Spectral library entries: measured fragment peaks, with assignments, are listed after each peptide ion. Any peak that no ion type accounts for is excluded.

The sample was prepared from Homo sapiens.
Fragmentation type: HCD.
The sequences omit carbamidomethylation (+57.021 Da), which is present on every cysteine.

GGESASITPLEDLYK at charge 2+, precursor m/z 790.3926
<pre>
115.050 (16) b2
130.086 (5) y1-NH3
136.075 (17) Y immonium
147.112 (10) y1
159.076 (7) int SA
173.128 (6) int SI-CO
183.149 (5) int PL-CO
187.071 (11) int GE
199.071 (11) int ES-H2O
201.123 (7) int SI
211.144 (7) int PL
216.097 (6) a3
217.081 (11) int ES
244.093 (17) b3
256.092 (6) int GES-H2O
274.104 (6) int GES
310.174 (10) y2
313.113 (10) b4-H2O
331.124 (14) b4
340.186 (10) int PLE
384.150 (10) b5-H2O
402.161 (12) b5
423.262 (9) y3
455.211 (22) int PLED
471.179 (8) b6-H2O
489.195 (7) b6
538.288 (16) y4
568.299 (15) int PLEDL
584.266 (5) b7-H2O
667.325 (14) y5
731.357 (8) int PLEDLY
877.464 (97) y7
978.512 (100) y8
1091.596 (27) y9
1178.630 (68) y10
1249.661 (17) y11
1336.701 (9) y12
</pre>
How sure: 99%

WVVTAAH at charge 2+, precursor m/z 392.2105
<pre>
110.072 (29) H immonium
156.077 (100) y1
159.092 (52) W immonium
171.150 (2) int VV-CO
173.093 (3) int TA
183.113 (6) int VT-H2O
199.145 (2) int VV
201.123 (3) int VT
209.104 (6) y2-H2O
227.114 (36) y2
244.130 (4) int TAA
254.150 (13) int VTA-H2O
258.161 (71) a2
272.161 (6) int VTA
282.182 (2) int VVT-H2O
286.156 (13) b2
298.151 (19) y3
300.192 (3) int VVT
343.198 (9) int VTAA
371.231 (2) int VVTA
381.187 (3) y4-H2O
383.699 (11) parent-NH3²⁺
399.199 (33) y4
480.258 (9) y5-H2O
498.268 (50) y5
579.328 (3) y6-H2O
597.337 (20) y6
</pre>
How sure: 99%

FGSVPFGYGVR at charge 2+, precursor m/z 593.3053
<pre>
120.081 (48) F immonium
136.075 (10) Y immonium
158.092 (4) y1-NH3
175.118 (22) y1
177.100 (5) a2
197.128 (4) int VP
205.097 (27) b2
217.133 (8) int PF-CO
245.129 (5) int PF
274.118 (44) b3-H2O
292.128 (28) b3
302.147 (4) int PFG
373.185 (4) b4-H2O
398.210 (11) y7²⁺
551.292 (12) y5
698.361 (13) y6
778.390 (7) y7-NH3
795.412 (100) y7
981.514 (4) y9
1038.535 (4) y10
</pre>
How sure: 99%

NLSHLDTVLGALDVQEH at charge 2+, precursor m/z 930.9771
<pre>
101.070 (10) Q immonium
110.071 (47) H immonium
156.077 (100) y1
200.139 (29) a2
225.098 (15) int SH
228.134 (23) b2
251.151 (14) int HL
267.109 (15) y2-H2O
285.120 (39) y2
338.185 (16) int LSH
395.170 (13) y3-H2O
396.152 (16) y3-NH3
413.177 (39) y3
452.224 (38) b4
512.253 (22) y4
525.786 (13) b10²⁺
561.305 (14) b11²⁺
565.315 (29) b5
627.282 (21) y5
675.350 (12) b13²⁺
680.349 (27) b6
740.367 (19) y6
808.416 (14) y15-H2O²⁺
868.417 (41) y8
880.454 (37) b8
922.469 (57) parent-NH3²⁺
981.504 (47) y9
1296.650 (39) y12
1409.721 (30) y13
</pre>
How sure: 99%

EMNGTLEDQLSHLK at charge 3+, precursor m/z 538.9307
<pre>
129.102 (10) y1-H2O
130.086 (24) y1-NH3
147.112 (31) y1
187.144 (32) int TL-CO
215.139 (35) int TL
225.098 (21) int SH
233.095 (74) a2
243.079 (32) b2-H2O
243.134 (24) int LE
244.093 (26) int DQ
251.150 (22) int HL
255.109 (24) int NGT-H2O
260.196 (40) y2
273.119 (20) int NGT
338.182 (37) int LSH
354.707 (19) y6-NH3²⁺
357.123 (29) b3-H2O
397.255 (40) y3
476.248 (31) y8-H2O²⁺
484.287 (100) y4
485.253 (26) y8²⁺
541.794 (50) y9²⁺
597.373 (44) y5
611.819 (19) y11-H2O²⁺
620.832 (40) y11²⁺
669.338 (11) y12-NH3²⁺
677.849 (18) y12²⁺
708.402 (38) y6-NH3
725.427 (29) y6
734.363 (11) y13-H2O²⁺
840.455 (92) y7
951.492 (23) y8-H2O
969.496 (100) y8
1082.584 (44) y9
</pre>
How sure: 99%